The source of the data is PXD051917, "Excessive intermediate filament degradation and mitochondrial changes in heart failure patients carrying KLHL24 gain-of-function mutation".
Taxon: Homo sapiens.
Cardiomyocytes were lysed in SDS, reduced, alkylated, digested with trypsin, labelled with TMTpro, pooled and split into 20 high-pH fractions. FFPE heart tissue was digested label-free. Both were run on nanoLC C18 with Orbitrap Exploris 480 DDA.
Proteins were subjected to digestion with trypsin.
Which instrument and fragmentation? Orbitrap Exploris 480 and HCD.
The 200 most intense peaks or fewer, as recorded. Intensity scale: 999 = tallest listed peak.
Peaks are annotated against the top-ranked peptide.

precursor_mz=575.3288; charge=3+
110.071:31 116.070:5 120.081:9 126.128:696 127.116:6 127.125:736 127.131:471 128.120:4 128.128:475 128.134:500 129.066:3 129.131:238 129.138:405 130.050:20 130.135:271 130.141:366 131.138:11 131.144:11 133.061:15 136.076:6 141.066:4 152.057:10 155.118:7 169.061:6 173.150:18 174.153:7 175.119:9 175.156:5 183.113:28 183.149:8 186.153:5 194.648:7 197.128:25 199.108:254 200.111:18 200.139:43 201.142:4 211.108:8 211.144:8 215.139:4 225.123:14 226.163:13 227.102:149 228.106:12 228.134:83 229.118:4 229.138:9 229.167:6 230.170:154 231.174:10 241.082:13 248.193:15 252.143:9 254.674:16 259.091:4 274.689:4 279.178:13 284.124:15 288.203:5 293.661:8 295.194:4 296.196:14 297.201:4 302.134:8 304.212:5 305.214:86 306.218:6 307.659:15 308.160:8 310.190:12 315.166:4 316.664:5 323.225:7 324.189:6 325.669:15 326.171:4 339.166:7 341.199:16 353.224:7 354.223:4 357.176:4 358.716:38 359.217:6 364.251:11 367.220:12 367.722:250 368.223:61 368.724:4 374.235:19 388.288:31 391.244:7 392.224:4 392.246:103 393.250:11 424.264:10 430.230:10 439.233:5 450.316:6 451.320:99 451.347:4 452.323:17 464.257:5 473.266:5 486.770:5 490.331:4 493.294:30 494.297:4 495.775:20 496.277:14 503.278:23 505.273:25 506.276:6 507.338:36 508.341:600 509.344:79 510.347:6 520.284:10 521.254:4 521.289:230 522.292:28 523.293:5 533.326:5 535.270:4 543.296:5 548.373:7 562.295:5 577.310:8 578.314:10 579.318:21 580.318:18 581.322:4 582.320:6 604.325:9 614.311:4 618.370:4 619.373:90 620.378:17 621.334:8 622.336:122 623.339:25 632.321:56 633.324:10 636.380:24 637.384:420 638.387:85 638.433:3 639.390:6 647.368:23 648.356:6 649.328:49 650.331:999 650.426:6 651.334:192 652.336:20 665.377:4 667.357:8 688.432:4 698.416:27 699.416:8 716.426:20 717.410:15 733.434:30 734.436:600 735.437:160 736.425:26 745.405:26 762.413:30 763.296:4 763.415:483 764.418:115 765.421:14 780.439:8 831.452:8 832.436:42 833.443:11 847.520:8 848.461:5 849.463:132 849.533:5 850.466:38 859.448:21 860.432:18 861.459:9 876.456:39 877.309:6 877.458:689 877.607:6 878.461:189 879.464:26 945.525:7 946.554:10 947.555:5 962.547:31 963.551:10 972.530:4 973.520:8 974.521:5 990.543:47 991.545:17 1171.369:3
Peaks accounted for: y1 451.320 | y1^2 226.163 | y2 508.341 | y2^2 254.674 | y3 637.384 | y4 734.436 | y4^2 367.722 | y5 847.520 | y5^2 424.264 | b1 392.246 | b2 521.289 | b3 650.331 | b4 763.415 | b5 877.458 | b6 990.543 | y2-H2O 490.331 | y3-H2O 619.373 | y3-H2O^2 310.190 | y4-H2O 716.426 | y4-NH3 717.410 | y4-H2O^2 358.716 | b2-H2O 503.278 | b3-H2O 632.321 | b4-H2O 745.405 | b5-H2O 859.448 | b5-NH3 860.432 | b6-H2O 972.530 | b6-NH3 973.520 | a1 364.251 | a2 493.294 | a3 622.336 | a5 849.463 | a6 962.547 | int(LP-CO) 183.149 | int(PE-CO) 199.108 | int(LN-CO) 200.139 | int(LP) 211.144 | int(PE) 227.102 | int(LN) 228.134 | int(EE-H2O) 241.082 | int(EE) 259.091 | int(PEG) 284.124 | int(ELN-H2O) 339.166 | int(ELN) 357.176 | intact tag 305.214 | tag reporter 126.128 | tag reporter 127.125 | tag reporter 127.131 | tag reporter 128.128 | tag reporter 128.134 | tag reporter 129.131 | tag reporter 129.138 | tag reporter 130.135 | tag reporter 130.141 | tag reporter 131.138 | tag reporter 131.144 | int(PE-CO) iso1 200.111 | int(LN-CO) iso1 201.142 | int(PE) iso1 228.106 | int(LN) iso1 229.138 | intact tag iso1 306.218 | y4-H2O^2 iso1 359.217 | y4^2 iso1 368.223 | y4^2 iso2 368.724 | b1 iso1 393.250 | y1 iso1 452.323 | a2 iso1 494.297 | y2 iso1 509.344 | y2 iso2 510.347 | b2 iso1 522.292 | b2 iso2 523.293 | y3-H2O iso1 620.378 | a3 iso1 623.339 | b3-H2O iso1 633.324 | y3 iso1 638.387 | y3 iso2 639.390 | b3 iso1 651.334 | b3 iso2 652.336 | y4 iso1 735.437 | b4 iso1 764.418 | b4 iso2 765.421 | a5 iso1 850.466 | b5 iso1 878.461 | b5 iso2 879.464 | a6 iso1 963.551 | b6-NH3 iso1 974.521 | b6 iso1 991.545
Match: (tmtpro)-SEELNLPEGK(tmtpro)
Reliability: high, 99%
Next best: none in contention
Chemical formula: C63[13C]14H128N14[15N]4O25
Theoretical neutral mass: 1722.9649 Da
Error: -0.2 ppm
Matched intensity: 89%
Bonds covered: 9 of 9
Measured neutral mass: 1722.965 Da
Stretches of unproven order: none